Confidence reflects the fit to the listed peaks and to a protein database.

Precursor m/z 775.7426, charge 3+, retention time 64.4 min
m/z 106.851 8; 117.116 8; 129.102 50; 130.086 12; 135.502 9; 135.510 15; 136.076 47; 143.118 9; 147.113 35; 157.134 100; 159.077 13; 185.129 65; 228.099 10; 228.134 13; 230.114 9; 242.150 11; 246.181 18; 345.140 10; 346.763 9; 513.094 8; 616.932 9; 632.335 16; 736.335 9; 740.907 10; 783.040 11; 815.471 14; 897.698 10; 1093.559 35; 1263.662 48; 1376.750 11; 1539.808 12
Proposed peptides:
  IAGTSEGAVYLGIYDNREVAVK (strong, 90%)
Modifications: none
Theoretical neutral mass: 2324.2012 Da
Mass error: +2.0 ppm
Intensity explained: 81%
Cleavages seen: 9 of 21
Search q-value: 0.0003
From protein: 2-5A-dependent ribonuclease (Rnasel, Q05921)
Position in protein: 370-391
Precursor neutral mass: 2324.206 Da
Peak labels: 129.102 (y1-18) | 130.086 (y1-17) | 136.076 (immonium Y) | 147.113 (y1) | 157.134 (a2) | 159.077 (internal GT) | 185.129 (b2) | 228.134 (internal GAV) | 230.114 (internal AGT) | 242.150 (b3) | 246.181 (y2) | 345.140 (internal SEGA) | 632.335 (y11^2) | 815.471 (y7) | 1093.559 (y9) | 1263.662 (y11) | 1376.750 (y12) | 1539.808 (y13)

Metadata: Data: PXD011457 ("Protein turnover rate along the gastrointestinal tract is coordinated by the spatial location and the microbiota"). The sample analysed here came from Mus musculus. The peptides result from digestion with trypsin. These are HCD spectra.